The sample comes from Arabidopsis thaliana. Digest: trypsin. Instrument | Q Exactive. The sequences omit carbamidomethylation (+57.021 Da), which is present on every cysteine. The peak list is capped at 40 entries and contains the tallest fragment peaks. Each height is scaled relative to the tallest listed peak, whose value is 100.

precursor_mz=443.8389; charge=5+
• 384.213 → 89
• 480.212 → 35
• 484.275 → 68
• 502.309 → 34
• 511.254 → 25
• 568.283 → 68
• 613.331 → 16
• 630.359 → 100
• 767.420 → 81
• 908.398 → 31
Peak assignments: {"384.21": "y6++", "484.28": "y8++", "511.25": "b10++", "568.28": "b11++", "613.33": "y5-NH3", "630.36": "y5", "767.42": "y6"}
Suggested sequence: VKDLAGDHGQNLTVHQVDLR
ID confidence: 90%
Could also be: none in contention
Formula: C94H155N31O31
Explained intensity: 82%
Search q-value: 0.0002